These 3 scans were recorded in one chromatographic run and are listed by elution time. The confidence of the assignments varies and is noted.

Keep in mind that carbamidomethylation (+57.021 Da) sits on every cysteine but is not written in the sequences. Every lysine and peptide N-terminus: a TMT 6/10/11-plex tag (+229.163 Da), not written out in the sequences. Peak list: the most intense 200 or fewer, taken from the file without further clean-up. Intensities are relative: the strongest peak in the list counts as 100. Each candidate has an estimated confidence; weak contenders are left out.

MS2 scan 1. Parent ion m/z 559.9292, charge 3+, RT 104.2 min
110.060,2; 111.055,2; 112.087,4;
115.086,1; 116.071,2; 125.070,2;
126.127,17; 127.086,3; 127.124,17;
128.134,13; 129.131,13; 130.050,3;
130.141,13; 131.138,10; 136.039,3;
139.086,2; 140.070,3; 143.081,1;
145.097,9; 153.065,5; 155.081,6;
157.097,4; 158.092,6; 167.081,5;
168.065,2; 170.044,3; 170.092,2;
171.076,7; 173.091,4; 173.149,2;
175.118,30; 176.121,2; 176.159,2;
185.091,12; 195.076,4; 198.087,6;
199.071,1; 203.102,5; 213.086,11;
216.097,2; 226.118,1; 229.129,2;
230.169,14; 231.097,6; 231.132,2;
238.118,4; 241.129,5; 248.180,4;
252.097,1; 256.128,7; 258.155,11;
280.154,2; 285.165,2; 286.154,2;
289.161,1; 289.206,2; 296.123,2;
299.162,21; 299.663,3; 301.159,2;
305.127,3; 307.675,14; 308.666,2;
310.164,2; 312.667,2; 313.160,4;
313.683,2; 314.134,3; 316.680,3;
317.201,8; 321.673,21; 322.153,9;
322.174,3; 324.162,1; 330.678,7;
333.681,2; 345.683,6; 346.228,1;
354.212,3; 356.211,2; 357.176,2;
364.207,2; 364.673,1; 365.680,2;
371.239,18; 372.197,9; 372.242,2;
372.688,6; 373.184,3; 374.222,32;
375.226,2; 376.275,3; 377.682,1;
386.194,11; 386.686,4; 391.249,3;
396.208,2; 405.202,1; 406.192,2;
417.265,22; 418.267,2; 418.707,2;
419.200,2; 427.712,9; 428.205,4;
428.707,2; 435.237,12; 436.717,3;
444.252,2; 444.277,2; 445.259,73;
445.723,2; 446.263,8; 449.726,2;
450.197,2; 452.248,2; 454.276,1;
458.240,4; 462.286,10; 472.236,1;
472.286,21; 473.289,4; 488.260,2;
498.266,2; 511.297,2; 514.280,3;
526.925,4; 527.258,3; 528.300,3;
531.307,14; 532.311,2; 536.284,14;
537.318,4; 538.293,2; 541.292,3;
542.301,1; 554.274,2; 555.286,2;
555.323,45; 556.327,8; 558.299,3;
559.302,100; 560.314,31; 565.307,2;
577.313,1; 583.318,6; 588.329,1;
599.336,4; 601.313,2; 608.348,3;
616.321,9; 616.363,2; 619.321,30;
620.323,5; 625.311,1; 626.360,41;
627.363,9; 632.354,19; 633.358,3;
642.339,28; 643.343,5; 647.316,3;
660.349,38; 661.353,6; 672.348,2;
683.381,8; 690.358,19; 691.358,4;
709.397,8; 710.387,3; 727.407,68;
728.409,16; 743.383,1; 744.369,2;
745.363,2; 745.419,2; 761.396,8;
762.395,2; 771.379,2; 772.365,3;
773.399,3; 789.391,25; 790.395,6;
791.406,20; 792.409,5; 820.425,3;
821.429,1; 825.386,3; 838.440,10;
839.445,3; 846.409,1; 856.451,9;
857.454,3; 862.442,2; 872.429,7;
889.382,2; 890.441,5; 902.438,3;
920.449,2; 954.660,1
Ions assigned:
ion	m/z
b3	445.26
b5	660.35
b2	374.22
y1	175.12
y5-H3PO4	619.32
b5-H2O	642.34
b6	789.39
a3	417.27
y4-CH4SO	472.29
y7-H3PO4	791.41
a5	632.35
y6-H3PO4	690.36
y3-CH4SO	371.24
reporter ion	126.13
reporter ion	127.12
tag ion	230.17
y4	536.28
reporter ion	130.14
reporter ion	129.13
reporter ion	128.13
y3	435.24
y2-CH4SO	258.16
reporter ion	131.14
y2	322.15
b3 isotope	446.26
b1	317.20
a6	761.40
b7-H2O	872.43
b5 isotope	661.35
y6-H3PO4++	345.68
y1-NH3	158.09
b6 isotope	790.40
y2-NH3++	153.07
y5-H3PO4 isotope	620.32
b5-H2O isotope	643.34
y7-H3PO4 isotope	792.41
b7	890.44
immonium R-NH3	112.09
y6-H3PO4 isotope	691.36
y4-CH4SO isotope	473.29
a5 isotope	633.36
b6-NH3	772.37
b4-H2O	541.29
y7-CH4SO	825.39
y2-NH3	305.13
y5-H3PO4++	310.16
y8-H3PO4	920.45
y7-H3PO4++	396.21
b2-H2O	356.21
y3-CH4SO isotope	372.24
a1	289.21
b6-H2O	771.38
y7	889.38
b2 isotope	375.23
y1 isotope	176.12
a3 isotope	418.27
a6 isotope	762.40
a7	862.44
a2	346.23
Candidate: SGANTETAT(+79.97)TLM(+15.99)R
Match probability: 95%
Theoretical neutral mass: 1676.7644 Da
Protein match: Uncharacterized protein (CHLRE_11g468850v5, A0A2K3D882)
Protein positions: 102-114

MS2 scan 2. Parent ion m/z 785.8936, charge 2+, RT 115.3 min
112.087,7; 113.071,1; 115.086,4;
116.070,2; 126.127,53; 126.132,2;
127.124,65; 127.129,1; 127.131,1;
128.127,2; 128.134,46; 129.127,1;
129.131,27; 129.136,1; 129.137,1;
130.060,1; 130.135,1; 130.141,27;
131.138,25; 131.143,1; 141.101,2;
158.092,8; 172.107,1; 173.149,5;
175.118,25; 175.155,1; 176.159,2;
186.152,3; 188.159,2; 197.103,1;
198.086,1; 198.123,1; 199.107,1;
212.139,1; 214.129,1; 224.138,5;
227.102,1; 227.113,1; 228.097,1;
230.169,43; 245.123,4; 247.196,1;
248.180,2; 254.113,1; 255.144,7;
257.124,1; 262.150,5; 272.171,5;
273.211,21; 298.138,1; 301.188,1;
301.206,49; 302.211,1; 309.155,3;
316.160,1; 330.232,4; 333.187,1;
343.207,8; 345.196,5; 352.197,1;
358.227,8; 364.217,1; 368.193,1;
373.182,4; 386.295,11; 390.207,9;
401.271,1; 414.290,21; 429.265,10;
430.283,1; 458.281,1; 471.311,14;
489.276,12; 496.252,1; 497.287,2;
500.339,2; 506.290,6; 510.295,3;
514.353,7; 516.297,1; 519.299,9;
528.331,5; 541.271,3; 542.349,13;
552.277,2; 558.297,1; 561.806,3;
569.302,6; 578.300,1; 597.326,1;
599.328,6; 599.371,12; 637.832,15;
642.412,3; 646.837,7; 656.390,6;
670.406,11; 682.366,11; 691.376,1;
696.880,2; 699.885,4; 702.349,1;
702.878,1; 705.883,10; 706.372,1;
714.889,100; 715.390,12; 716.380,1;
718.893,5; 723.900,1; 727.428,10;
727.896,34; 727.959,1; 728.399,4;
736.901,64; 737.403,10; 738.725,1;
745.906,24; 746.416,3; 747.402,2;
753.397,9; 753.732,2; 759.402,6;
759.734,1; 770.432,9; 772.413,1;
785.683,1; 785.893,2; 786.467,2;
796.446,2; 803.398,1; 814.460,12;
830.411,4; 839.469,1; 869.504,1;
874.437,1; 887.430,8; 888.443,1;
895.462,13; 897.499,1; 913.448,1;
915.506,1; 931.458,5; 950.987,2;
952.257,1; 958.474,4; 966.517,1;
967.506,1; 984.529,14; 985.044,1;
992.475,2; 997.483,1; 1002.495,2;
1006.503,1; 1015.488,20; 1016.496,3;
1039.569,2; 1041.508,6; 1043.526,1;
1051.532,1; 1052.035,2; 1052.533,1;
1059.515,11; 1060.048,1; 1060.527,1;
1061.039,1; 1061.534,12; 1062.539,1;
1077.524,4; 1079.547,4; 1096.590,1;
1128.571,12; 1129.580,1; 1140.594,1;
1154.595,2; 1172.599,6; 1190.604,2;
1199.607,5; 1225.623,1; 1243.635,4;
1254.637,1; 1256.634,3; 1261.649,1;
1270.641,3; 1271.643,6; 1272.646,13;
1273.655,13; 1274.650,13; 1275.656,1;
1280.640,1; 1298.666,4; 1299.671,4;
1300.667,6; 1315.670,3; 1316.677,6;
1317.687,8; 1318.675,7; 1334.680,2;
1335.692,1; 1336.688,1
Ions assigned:
ion	m/z
reporter ion	127.12
prec-H3PO4++	736.90
reporter ion	126.13
b1	301.21
reporter ion	128.13
tag ion	230.17
reporter ion	129.13
reporter ion	130.14
reporter ion	131.14
y1	175.12
b2	414.29
a1	273.21
b3	471.31
b10-H3PO4	984.53
b4	542.35
b5	599.37
y5	489.28
b8	814.46
b6	670.41
y13-H3PO4	1059.52
a2	386.30
b7	727.43
prec-H3PO4++ isotope	737.40
y4	390.21
y1-NH3	158.09
immonium R-NH3	112.09
a4	514.35
y14-H3PO4	1172.60
y2	262.15
y11-H3PO4	931.46
y2-NH3	245.12
y4-NH3	373.18
a6	642.41
a8	786.47
b8-H2O	796.45
y12-H3PO4	1002.50
reporter ion	126.13
reporter ion	128.13
prec++	785.89
reporter ion	129.14
y3-NH3	316.16
y9-H3PO4	803.40
y6-H3PO4	558.30
reporter ion	129.13
reporter ion	129.14
reporter ion	130.14
reporter ion	127.13
b9	915.51
reporter ion	127.13
reporter ion	131.14
b1 isotope	302.21
y13-H3PO4 isotope	1060.53
y3	333.19
y10-H3PO4	874.44
internal-GAGA	257.12
b9-H2O	897.50
Candidate: AIGAGAGSTS(+79.97)VGASR
Match probability: 80%
Other candidates: AIGAGAGST(+79.97)SVGASR (10%)
The fragments leave the site open.
Protein match: RING-type domain-containing protein (CHLRE_03g158400v5, A0A2K3DW76)
Protein positions: 890-904

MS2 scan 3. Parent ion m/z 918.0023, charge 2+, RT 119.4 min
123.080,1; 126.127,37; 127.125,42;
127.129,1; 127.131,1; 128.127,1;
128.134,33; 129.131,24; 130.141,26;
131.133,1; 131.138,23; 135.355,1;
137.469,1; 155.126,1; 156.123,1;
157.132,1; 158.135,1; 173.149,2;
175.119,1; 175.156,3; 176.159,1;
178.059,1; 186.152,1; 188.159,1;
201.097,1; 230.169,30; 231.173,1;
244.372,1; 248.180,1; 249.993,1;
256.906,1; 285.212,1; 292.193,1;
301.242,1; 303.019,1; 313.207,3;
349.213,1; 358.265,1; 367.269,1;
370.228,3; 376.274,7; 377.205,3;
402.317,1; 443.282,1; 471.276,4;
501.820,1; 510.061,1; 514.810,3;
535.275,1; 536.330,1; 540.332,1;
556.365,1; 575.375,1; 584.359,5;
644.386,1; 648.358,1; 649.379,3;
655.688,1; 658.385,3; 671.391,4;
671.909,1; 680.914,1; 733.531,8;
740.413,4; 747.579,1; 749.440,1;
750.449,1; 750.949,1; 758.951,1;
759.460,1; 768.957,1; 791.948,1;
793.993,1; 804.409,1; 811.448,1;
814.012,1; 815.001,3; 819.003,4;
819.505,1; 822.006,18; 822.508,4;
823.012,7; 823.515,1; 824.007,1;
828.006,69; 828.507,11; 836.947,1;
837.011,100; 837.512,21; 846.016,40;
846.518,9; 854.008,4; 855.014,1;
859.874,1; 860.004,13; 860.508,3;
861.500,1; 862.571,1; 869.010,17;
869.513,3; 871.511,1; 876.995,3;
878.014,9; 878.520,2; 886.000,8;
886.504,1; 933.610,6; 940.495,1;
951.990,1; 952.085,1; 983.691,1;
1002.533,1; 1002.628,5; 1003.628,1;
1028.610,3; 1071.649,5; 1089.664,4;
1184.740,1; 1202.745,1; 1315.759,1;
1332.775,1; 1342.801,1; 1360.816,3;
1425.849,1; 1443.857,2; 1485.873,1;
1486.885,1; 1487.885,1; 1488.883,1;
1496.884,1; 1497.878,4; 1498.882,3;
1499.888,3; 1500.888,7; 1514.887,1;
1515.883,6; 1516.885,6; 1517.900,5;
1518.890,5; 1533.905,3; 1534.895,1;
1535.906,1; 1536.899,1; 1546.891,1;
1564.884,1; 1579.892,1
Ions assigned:
ion	m/z
reporter ion	127.13
reporter ion	126.13
reporter ion	128.13
tag ion	230.17
reporter ion	130.14
reporter ion	129.13
reporter ion	131.14
prec-H3PO4++	869.01
prec-CH4SO++	886.00
y2	733.53
y1	376.27
y4	933.61
b4-CH4SO	584.36
y5-H3PO4	1002.63
b5-CH4SO	671.39
b3-CH4SO	471.28
y6-H3PO4	1089.66
prec-H3PO4++ isotope	869.51
y9-H3PO4	1360.82
b1	377.21
b2-CH4SO	370.23
y7-H3PO4	1202.75
reporter ion	127.13
y3	862.57
b3	535.28
reporter ion	128.13
y5-H3PO4++	501.82
y9-H3PO4++	680.91
prec-CH4SO++ isotope	886.50
y5-H3PO4 isotope	1003.63
b4	648.36
reporter ion	127.13
b6-H3PO4	804.41
a1	349.21
reporter ion	131.13
y1-H2O	358.27
tag ion isotope	231.17
Candidate: M(+15.99)GTLSS(+79.97)AEKK
Match probability: 75%
Other candidates: M(+15.99)GTLS(+79.97)SAEKK (10%)
The fragments leave the site open.
Protein match: Outer dynein arm protein 1 (ODA1, A8JF70)
Protein positions: 262-271

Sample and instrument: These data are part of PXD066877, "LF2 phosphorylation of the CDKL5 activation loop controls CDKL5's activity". Origin (species): Chlamydomonas reinhardtii. Recorded for this sample: method: TMT 6-plex, Q Exactive Plus. Proteolysis: trypsin. Frag. method: HCD.